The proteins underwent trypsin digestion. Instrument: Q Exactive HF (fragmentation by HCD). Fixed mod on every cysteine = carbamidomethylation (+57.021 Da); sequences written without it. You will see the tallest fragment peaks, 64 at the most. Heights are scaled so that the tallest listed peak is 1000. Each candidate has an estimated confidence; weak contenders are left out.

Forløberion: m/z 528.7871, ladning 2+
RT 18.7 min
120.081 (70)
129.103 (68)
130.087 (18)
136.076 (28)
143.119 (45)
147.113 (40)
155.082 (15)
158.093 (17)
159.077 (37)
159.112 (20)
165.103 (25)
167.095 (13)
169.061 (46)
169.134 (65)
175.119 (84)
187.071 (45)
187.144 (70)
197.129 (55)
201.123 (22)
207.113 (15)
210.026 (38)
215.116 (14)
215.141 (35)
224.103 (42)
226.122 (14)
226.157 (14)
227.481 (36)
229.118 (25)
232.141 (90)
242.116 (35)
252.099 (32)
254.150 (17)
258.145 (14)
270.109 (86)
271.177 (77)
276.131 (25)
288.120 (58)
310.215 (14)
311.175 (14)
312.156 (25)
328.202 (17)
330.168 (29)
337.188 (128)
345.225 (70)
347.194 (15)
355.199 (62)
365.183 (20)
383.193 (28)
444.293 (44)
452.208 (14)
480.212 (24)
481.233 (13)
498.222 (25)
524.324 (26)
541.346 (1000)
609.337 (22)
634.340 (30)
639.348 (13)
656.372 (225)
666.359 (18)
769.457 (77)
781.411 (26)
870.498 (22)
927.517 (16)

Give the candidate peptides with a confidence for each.
EGTLDPVIGR
Probability correct: 99%

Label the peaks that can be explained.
{"158.093": "y1-NH3+", "159.077": "a2+", "169.061": "b2-H2O+", "169.134": "internal PV-CO", "175.119": "y1+", "187.071": "b2+", "197.129": "internal PV", "201.123": "internal LD-CO", "215.116": "y2-NH3+", "229.118": "internal LD", "232.141": "y2+", "270.109": "b3-H2O+", "271.177": "y5++", "288.120": "b3+", "310.215": "internal PVI", "312.156": "internal DPV", "328.202": "y3-NH3+", "330.168": "internal TLD", "345.225": "y3+", "383.193": "b4-H2O+", "444.293": "y4+", "498.222": "b5-H2O+", "524.324": "y5-NH3+", "541.346": "y5+", "639.348": "y6-NH3+", "656.372": "y6+", "769.457": "y7+", "870.498": "y8+", "927.517": "y9+"}

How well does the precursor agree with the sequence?
Theory gives m/z 528.7878; the error is then -1.4 ppm.

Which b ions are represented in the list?
b2 and b3.

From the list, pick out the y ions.
y1, y2, y3, y4, y5, y6, y7, y8 and y9.

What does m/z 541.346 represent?
Peak m/z 541.346 -> y5+: the last 5 residues (PVIGR), charge 1+.